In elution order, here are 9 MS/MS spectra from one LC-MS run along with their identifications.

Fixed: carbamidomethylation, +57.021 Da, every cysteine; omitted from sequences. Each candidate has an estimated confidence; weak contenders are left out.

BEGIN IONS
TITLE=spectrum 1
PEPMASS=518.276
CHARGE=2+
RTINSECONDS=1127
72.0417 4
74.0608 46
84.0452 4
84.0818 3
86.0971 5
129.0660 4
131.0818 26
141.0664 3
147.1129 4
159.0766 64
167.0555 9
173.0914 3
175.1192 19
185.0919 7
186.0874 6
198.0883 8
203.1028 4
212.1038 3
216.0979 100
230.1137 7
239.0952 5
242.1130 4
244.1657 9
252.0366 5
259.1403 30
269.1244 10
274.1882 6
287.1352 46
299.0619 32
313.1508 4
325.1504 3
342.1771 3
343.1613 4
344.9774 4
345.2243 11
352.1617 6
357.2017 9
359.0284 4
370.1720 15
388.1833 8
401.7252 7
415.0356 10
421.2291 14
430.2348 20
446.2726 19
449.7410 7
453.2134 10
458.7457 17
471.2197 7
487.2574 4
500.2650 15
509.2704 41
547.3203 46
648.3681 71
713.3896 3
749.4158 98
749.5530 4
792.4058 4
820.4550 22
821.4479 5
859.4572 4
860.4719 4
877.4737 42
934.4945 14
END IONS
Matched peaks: y1 +R at 175.1192; y2 +V at 274.1882; y3 +A at 345.2243; y4 +T at 446.2726; y5 +T at 547.3203; y6 +T at 648.3681; y7 +T at 749.4158; y8 +A at 820.4550; y9 +G at 877.4737; y10 +G at 934.4945; b2 +TG at 159.0766; b3 +G at 216.0979; b4 +A at 287.1352; b5 +T at 388.1833; y8-H2O²⁺ at 401.7252; y9-H2O at 859.4572; y9-H2O²⁺ at 430.2348; y10-H2O²⁺ at 458.7457; b2-H2O at 141.0664; b3-H2O at 198.0883; b4-H2O at 269.1244; b5-H2O at 370.1720; b6-H2O at 471.2197; a1 at 74.0608; a2 at 131.0818; a4 at 259.1403; parent-H2O²⁺ at 509.2704; internal GA at 129.0660; internal AT at 173.0914; internal TT-H2O at 185.0919; internal GGA at 186.0874; internal TT at 203.1028; internal GAT-H2O at 212.1038; internal GAT at 230.1137
Proposed sequence: TGGATTTTAVR (very high, 99%)
Backbone bonds with an ion: 10 of 10
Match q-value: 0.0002
Protein: Uncharacterized protein (WBGene00278539, A0A2A6CIP4)
Residues the ladder does not order: none

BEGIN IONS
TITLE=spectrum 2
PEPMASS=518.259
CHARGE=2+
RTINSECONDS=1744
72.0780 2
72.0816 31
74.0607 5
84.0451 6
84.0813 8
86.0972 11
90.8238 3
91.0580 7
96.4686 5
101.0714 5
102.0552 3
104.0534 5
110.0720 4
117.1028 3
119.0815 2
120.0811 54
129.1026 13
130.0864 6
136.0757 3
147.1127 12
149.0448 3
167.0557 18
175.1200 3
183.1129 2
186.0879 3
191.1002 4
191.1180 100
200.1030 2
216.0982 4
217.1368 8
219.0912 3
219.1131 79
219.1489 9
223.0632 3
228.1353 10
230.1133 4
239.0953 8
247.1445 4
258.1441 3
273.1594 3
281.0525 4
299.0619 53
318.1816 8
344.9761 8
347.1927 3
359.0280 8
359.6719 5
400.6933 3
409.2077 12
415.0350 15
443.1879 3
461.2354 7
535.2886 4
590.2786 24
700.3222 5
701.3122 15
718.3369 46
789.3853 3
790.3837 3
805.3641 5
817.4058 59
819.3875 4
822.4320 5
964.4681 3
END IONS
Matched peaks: y1 +K at 147.1127; y3 +AE at 347.1927; y4 +N at 461.2354; y5 +E at 590.2786; y6 +Q at 718.3369; y6²⁺ at 359.6719; y7 +V at 817.4058; y7²⁺ at 409.2077; y8 +F at 964.4681; b2 +AF at 219.1131; b3 +V at 318.1816; y1-H2O at 129.1026; y1-NH3 at 130.0864; y2-H2O at 258.1441; y6-H2O at 700.3222; y6-NH3 at 701.3122; y7-NH3²⁺ at 400.6933; a2 at 191.1180; internal NA at 186.0879; internal FV-CO at 219.1489; internal VQ at 228.1353; internal FV at 247.1445; internal QENA at 443.1879; imm V at 72.0816; imm E-H2O at 84.0451; imm K-NH3 at 84.0813; imm Q at 101.0714; imm E at 102.0552; imm F at 120.0811
Proposed sequence: AFVQENAEK (very high, 99%)
Backbone bonds with an ion: 7 of 8
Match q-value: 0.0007
Protein: Hsp-75 (WBGene00282942, A0A2A6BAN5)
Residues the ladder does not order: A7-E8

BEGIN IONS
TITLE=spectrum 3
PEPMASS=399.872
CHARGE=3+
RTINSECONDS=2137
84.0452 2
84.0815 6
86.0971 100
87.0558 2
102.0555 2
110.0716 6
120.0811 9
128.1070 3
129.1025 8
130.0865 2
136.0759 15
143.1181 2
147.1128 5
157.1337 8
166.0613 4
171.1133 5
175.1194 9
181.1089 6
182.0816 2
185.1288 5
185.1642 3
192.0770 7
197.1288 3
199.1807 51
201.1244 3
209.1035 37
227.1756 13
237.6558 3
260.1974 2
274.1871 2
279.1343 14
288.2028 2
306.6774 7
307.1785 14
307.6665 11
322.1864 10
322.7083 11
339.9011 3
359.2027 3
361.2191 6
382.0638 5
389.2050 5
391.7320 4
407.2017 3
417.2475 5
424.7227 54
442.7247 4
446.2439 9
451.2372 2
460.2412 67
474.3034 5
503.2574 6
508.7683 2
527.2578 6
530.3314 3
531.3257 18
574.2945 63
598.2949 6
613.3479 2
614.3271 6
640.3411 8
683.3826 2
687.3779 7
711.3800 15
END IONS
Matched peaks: y1 +Y at 182.0816; y2 +P at 279.1343; b2 +AH at 209.1035; b3 +L at 322.1864; b8²⁺ at 424.7227; b9²⁺ +A at 460.2412; b10²⁺ +P at 508.7683; b9-H2O²⁺ at 451.2372; a2 at 181.1089; internal LA-CO at 157.1337; internal LA at 185.1288; imm L/I at 86.0971; imm H at 110.0716; imm Y at 136.0759
Proposed sequence: AHLASRPDAPY (high, 95%)
Backbone bonds with an ion: 5 of 10
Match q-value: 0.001
Protein: glutathione transferase (WBGene00094255, A0A454XVM9)
Residues the ladder does not order: A1-H2, A4-D8

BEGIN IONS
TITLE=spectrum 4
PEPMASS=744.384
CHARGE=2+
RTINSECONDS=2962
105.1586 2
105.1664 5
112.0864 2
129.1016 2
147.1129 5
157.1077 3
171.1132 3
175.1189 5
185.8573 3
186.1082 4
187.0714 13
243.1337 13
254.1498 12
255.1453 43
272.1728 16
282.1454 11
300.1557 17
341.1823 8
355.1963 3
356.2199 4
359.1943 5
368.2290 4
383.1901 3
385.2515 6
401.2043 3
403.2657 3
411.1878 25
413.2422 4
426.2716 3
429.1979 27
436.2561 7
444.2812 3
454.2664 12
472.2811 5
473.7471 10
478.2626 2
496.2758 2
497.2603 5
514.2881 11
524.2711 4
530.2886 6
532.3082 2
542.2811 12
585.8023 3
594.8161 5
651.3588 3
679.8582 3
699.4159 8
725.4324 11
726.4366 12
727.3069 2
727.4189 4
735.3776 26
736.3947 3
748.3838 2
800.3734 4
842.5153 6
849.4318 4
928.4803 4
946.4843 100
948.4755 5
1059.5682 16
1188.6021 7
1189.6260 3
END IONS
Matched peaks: y1 +K at 147.1129; y3 +QK at 403.2657; y4 +E at 532.3082; y6 +SE at 748.3838; y7 +T at 849.4318; y8 +P at 946.4843; y8²⁺ at 473.7471; y9 +L at 1059.5682; y9²⁺ at 530.2886; y10 +E at 1188.6021; y12²⁺ +GL at 679.8582; b2 +EG at 187.0714; b3 +L at 300.1557; b4 +E at 429.1979; b5 +L at 542.2811; y1-H2O at 129.1016; y8-H2O at 928.4803; y10-H2O²⁺ at 585.8023; b3-H2O at 282.1454; b4-H2O at 411.1878; b5-H2O at 524.2711; a4 at 401.2043; a5 at 514.2881; parent-H2O²⁺ at 735.3776; internal GL at 171.1132; internal LE at 243.1337; internal LEL at 356.2199; internal GLEL at 413.2422
Proposed sequence: EGLELPTSEEQKK (very high, 99%)
Backbone bonds with an ion: 10 of 12
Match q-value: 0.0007
Protein: Heat shock protein 90 (WBGene00107635, A0A8R1YC69)
Residues the ladder does not order: S8-E9, Q11-K12

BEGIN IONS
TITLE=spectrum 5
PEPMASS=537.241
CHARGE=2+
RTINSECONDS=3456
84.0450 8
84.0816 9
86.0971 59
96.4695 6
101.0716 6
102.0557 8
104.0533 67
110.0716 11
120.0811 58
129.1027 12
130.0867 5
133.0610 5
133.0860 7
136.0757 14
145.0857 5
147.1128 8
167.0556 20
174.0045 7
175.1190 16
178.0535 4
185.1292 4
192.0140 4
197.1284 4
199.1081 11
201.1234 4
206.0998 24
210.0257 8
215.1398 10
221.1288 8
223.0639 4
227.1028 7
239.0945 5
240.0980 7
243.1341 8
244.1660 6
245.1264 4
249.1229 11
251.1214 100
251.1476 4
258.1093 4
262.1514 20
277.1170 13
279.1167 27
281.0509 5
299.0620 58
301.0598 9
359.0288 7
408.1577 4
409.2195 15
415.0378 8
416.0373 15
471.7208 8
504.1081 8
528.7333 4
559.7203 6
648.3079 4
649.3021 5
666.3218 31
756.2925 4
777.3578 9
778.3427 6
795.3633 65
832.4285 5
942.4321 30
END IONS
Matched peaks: y1 +R at 175.1190; y2 +S at 262.1514; y3 +F at 409.2195; y5 +QE at 666.3218; y6 +E at 795.3633; y7 +F at 942.4321; y7²⁺ at 471.7208; b2 +MF at 279.1167; b3 +E at 408.1577; y2-NH3 at 245.1264; y5-H2O at 648.3079; y6-H2O at 777.3578; y6-NH3 at 778.3427; a2 at 251.1214; internal EQ-H2O at 240.0980; internal FE-CO at 249.1229; internal EQ at 258.1093; internal FE at 277.1170; imm E-H2O at 84.0450; imm Q at 101.0716; imm E at 102.0557; imm M at 104.0533; imm F at 120.0811
Proposed sequence: MFEQEFSR (very high, 99%)
Backbone bonds with an ion: 6 of 7
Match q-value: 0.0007
Protein: Ile-2 (WBGene00098765, A0A454XRA0)
Residues the ladder does not order: Q4-E5

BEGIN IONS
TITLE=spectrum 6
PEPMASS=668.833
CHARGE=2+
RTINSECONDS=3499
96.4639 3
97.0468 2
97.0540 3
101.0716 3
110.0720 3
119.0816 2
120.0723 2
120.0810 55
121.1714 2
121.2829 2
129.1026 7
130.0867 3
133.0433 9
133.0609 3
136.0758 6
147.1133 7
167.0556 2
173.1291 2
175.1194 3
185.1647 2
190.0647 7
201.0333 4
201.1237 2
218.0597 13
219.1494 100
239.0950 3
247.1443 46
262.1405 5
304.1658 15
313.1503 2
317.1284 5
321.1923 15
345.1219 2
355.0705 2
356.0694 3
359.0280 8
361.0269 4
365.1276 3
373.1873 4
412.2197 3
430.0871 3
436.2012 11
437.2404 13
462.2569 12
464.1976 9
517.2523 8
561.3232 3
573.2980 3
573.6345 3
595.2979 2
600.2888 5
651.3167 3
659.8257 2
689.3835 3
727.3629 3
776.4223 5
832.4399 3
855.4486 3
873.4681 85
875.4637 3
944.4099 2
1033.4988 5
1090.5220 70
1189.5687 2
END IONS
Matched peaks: y1 +K at 147.1133; y2 +D at 262.1405; y4 +SL at 462.2569; y5 +V at 561.3232; y6 +Q at 689.3835; y7 +S at 776.4223; y8 +P at 873.4681; y8²⁺ at 437.2404; y9 +C at 1033.4988; y9²⁺ at 517.2523; y10 +G at 1090.5220; y11²⁺ +V at 595.2979; b2 +FV at 247.1443; b3 +G at 304.1658; b4 +C at 464.1976; y1-H2O at 129.1026; y1-NH3 at 130.0867; y8-H2O at 855.4486; a2 at 219.1494; a4 at 436.2012; parent-H2O²⁺ at 659.8257; internal SL-CO at 173.1291; internal GC-CO at 190.0647; internal SL at 201.1237; internal GC at 218.0597; internal PSQ at 313.1503; internal VGC at 317.1284; internal CPS at 345.1219; internal PSQV at 412.2197; imm Q at 101.0716; imm F at 120.0810; imm C(cam) at 133.0433
Proposed sequence: FVGCPSQVSLDK (very high, 99%)
Backbone bonds with an ion: 10 of 11
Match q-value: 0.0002
Protein: ER membrane protein complex subunit 1 (WBGene00304454, A0A8R1Z5I5)
Residues the ladder does not order: S9-L10

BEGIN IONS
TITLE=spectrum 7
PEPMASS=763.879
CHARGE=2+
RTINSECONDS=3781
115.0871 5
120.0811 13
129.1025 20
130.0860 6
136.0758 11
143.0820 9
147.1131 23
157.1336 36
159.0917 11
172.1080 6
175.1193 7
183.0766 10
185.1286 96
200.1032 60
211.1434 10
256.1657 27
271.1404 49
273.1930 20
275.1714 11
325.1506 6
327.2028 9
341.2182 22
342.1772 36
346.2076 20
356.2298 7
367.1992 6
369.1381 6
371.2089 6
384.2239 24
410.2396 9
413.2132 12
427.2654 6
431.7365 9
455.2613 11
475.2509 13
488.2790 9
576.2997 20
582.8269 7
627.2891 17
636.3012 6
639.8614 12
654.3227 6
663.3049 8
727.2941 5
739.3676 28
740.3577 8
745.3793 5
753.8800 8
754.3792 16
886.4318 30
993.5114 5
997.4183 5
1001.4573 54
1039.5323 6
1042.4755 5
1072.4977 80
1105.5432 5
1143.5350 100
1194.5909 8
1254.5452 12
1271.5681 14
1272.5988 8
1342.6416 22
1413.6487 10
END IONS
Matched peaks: y1 +K at 147.1131; y2 +Q at 275.1714; y3 +A at 346.2076; y4 +E at 475.2509; y5 +T at 576.2997; y6 +Y at 739.3676; y7 +F at 886.4318; y8 +D at 1001.4573; y9 +A at 1072.4977; y10 +A at 1143.5350; y11²⁺ +Q at 636.3012; y12 +A at 1342.6416; b2 +IA at 185.1286; b3 +A at 256.1657; b4 +Q at 384.2239; b5 +A at 455.2613; y1-H2O at 129.1025; y1-NH3 at 130.0860; y11-H2O²⁺ at 627.2891; y12-NH3²⁺ at 663.3049; b4-NH3 at 367.1992; a2 at 157.1336; a4 at 356.2298; a5 at 427.2654; internal AA-CO at 115.0871; internal AA at 143.0820; internal AQ-CO at 172.1080; internal AQ at 200.1032; internal AAQ at 271.1404; internal AAQA at 342.1772; imm F at 120.0811; imm Y at 136.0758
Proposed sequence: IAAQAADFYTEAQK (very high, 99%)
Backbone bonds with an ion: 12 of 13
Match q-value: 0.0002
Protein: Alx-1 (WBGene00104791, A0A2A6BB52)
Residues the ladder does not order: I1-A2

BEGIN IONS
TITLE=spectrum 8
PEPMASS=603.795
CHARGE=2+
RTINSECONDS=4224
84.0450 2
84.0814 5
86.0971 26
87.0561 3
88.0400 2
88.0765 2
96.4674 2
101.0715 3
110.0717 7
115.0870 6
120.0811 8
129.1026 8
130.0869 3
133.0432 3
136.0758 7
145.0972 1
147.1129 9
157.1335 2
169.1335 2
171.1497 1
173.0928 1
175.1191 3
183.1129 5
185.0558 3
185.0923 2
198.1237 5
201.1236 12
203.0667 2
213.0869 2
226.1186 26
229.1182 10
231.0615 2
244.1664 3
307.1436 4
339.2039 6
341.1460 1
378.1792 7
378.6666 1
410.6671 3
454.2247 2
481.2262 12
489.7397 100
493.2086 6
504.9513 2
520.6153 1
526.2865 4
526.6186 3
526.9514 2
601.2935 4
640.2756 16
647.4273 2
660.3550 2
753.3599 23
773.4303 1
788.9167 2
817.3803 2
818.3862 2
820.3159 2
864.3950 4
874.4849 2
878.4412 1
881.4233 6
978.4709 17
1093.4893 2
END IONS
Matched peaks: y1 +K at 147.1129; y2 +C at 307.1436; y3 +A at 378.1792; y4 +D at 493.2086; y5 +F at 640.2756; y6 +L at 753.3599; y7 +Q at 881.4233; y8 +P at 978.4709; y8²⁺ at 489.7397; y9 +D at 1093.4893; b2 +LD at 229.1182; b4 +PQ at 454.2247; y1-H2O at 129.1026; y1-NH3 at 130.0869; y7-NH3 at 864.3950; y8-NH3²⁺ at 481.2262; a2 at 201.1236; internal DP-CO at 185.0923; internal PQ-CO at 198.1237; internal DP at 213.0869; internal PQ at 226.1186; internal PQL at 339.2039; internal DPQ at 341.1460; internal PQLFD at 601.2935; imm Q-NH3 at 84.0450; imm K-NH3 at 84.0814; imm L/I at 86.0971; imm D at 88.0400; imm Q at 101.0715; imm F at 120.0811; imm C(cam) at 133.0432
Proposed sequence: LDPQLFDACK (very high, 99%)
Backbone bonds with an ion: 9 of 9
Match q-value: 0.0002
Protein: Golgi apparatus protein 1 (WBGene00092438, A0A8R1U4X7)
Residues the ladder does not order: none

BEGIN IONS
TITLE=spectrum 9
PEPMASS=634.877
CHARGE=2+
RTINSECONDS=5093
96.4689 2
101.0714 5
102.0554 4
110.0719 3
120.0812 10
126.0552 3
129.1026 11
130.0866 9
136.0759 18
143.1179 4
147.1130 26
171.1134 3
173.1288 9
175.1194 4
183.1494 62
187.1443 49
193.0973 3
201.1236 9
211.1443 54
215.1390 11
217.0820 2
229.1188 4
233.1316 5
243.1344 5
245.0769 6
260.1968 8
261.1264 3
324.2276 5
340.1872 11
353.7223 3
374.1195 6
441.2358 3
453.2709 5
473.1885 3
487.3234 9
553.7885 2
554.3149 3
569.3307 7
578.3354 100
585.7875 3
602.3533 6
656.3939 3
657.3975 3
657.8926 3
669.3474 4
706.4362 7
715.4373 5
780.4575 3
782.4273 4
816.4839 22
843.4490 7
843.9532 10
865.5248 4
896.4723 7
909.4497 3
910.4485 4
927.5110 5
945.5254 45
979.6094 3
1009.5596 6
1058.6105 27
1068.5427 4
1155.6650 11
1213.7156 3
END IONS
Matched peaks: y1 +K at 147.1130; y2 +I at 260.1968; y4 +NL at 487.3234; y5 +D at 602.3533; y6 +I at 715.4373; y7 +T at 816.4839; y8 +E at 945.5254; y9 +I at 1058.6105; y10 +P at 1155.6650; y10²⁺ at 578.3354; b2 +IP at 211.1443; b3 +I at 324.2276; b4 +E at 453.2709; b5 +T at 554.3149; b7 +ID at 782.4273; b8 +N at 896.4723; b9 +L at 1009.5596; y1-H2O at 129.1026; y1-NH3 at 130.0866; y8-H2O at 927.5110; y10-H2O²⁺ at 569.3307; a2 at 183.1494; internal TI-CO at 187.1443; internal ID-CO at 201.1236; internal TI at 215.1390; internal ID at 229.1188; internal IE at 243.1344; internal PIE at 340.1872; internal PIET at 441.2358; internal PIETID at 669.3474; imm E at 102.0554
Proposed sequence: IPIETIDNLIK (very high, 99%)
Backbone bonds with an ion: 10 of 10
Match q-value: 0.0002
Protein: Dnj-29 (WBGene00094457, A0A2A6CEL0)
Residues the ladder does not order: none

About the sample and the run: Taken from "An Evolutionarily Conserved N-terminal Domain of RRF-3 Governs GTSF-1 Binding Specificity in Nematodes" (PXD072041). Species in the dataset: Caenorhabditis briggsae and Pristionchus pacificus. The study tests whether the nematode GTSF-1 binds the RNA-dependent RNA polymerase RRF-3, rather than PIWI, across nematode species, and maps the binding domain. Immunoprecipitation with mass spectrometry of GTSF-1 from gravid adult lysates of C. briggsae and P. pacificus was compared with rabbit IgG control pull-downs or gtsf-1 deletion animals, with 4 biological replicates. Gravid adult lysate immunoprecipitation; short SDS-PAGE run, in-gel trypsin digestion, StageTip desalting; nano-LC C18 94 min gradient on Q Exactive Plus, top 10 data-dependent acquisition, label-free quantification with MaxQuant. Sample details: material: whole animals (gravid adults); genotype: wild type; treatment: IgG control (rabbit IgG); time: adult; extract: immunoprecipitation. The enzyme used for digestion was trypsin. The instrument was Q Exactive Plus, and the fragmentation method was HCD.